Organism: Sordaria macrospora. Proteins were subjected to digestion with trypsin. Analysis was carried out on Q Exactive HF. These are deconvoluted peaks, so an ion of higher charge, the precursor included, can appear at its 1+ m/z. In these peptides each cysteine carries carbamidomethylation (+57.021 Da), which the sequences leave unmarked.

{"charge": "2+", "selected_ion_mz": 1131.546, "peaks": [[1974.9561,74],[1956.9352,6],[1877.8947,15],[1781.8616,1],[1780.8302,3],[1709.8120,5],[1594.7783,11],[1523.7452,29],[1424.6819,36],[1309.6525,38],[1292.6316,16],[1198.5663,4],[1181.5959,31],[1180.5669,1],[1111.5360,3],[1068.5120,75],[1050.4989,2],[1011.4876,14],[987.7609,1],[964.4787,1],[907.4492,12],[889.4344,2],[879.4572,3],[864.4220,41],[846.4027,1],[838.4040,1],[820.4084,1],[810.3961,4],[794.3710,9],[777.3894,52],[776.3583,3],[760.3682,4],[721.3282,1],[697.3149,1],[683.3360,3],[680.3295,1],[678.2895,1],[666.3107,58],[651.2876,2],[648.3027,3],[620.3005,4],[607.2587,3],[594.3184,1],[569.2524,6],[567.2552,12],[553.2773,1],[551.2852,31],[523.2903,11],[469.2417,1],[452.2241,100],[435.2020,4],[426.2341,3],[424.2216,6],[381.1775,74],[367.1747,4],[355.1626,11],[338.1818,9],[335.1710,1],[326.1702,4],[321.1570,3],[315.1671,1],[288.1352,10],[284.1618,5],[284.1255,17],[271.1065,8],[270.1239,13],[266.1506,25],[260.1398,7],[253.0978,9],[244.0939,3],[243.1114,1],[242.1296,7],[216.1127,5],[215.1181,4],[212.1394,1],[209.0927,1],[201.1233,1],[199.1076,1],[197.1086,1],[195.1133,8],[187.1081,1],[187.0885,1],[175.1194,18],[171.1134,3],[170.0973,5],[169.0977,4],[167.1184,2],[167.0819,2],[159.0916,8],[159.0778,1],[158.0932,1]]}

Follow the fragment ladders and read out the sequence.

Precursor record: m/z 1131.546 | charge 2+ | neutral mass 2261.077 Da.

For the y series, read from the C-terminus and start from water plus a proton (19.018):
y1 175.1194: +156.1016 = R
y2 338.1818: +163.0624 = Y
y3 452.2241: +114.0423 = N
y4 567.2552: +115.0311 = D
y5 680.3295: +113.0743 = L/I
y6 777.3894: +97.0599 = P
y7 864.4220: +87.0326 = S
y8 1011.4876: +147.0656 = F
y9 1068.5120: +57.0244 = G
y10 1181.5959: +113.0839 = L/I
y11 1309.6525: +128.0566 = Q
y12 1424.6819: +115.0294 = D
y13 1523.7452: +99.0633 = V
y14 1594.7783: +71.0331 = A
y15 1709.8120: +115.0337 = D
y16 1780.8302: +71.0182 = A
y17 1877.8947: +97.0645 = P
y18 1974.9561: +97.0614 = P
Going from the last y ion to the whole peptide (MH+): 287.13 = possibly M + R, or T + W

b ions in order from the N-terminus, measured from a proton (1.007):
b2 288.1352: +287.1279 = possibly M + R, or T + W
b(n) 553.2773: +265.1421 = possibly H + K
b(n) 838.4040: +285.1267 = possibly E + R

That gives <gap 287.1279>PPADAVDQLGFSPLDNYR; these steps do not settle the rest. Leu and Ile weigh the same, so both are written L.

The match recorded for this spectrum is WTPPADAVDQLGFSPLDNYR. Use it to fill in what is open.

The gap of 287.1279 is WT, calculated 287.127.
Its calculated mass is 2261.075 Da, and the precursor gives 2261.077.

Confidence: 99%
Matched peaks:
| m/z | ion |
|---|---|
| 158.0932 | y1-NH3 |
| 159.0916 | imm(W) |
| 167.1184 | PP-CO internal |
| 169.0977 | PA internal |
| 171.1134 | AV internal |
| 175.1194 | y1 |
| 195.1133 | PP internal |
| 199.1076 | TP internal |
| 244.0939 | DQ internal |
| 260.1398 | a2 |
| 266.1506 | PPA internal |
| 270.1239 | b2-H2O |
| 284.1255 | PAD internal |
| 288.1352 | b2 |
| 321.1570 | y2-NH3 |
| 326.1702 | PLD internal |
| 338.1818 | y2 |
| 355.1626 | PADA internal |
| 367.1747 | b3-H2O |
| 381.1775 | PPAD internal |
| 435.2020 | y3-NH3 |
| 452.2241 | y3 |
| 551.2852 | PPADAV internal |
| 553.2773 | b5 |
| 567.2552 | y4 |
| 569.2524 | PADAVD internal |
| 680.3295 | y5 |
| 721.3282 | b7-H2O |
| 760.3682 | y6-NH3 |
| 777.3894 | y6 |
| 838.4040 | b8 |
| 846.4027 | y7-H2O |
| 864.4220 | y7 |
| 1011.4876 | y8 |
| 1050.4989 | y9-H2O |
| 1068.5120 | y9 |
| 1181.5959 | y10 |
| 1292.6316 | y11-NH3 |
| 1309.6525 | y11 |
| 1424.6819 | y12 |
| 1523.7452 | y13 |
| 1594.7783 | y14 |
| 1709.8120 | y15 |
| 1780.8302 | y16 |
| 1877.8947 | y17 |
| 1956.9352 | y18-H2O |
| 1974.9561 | y18 |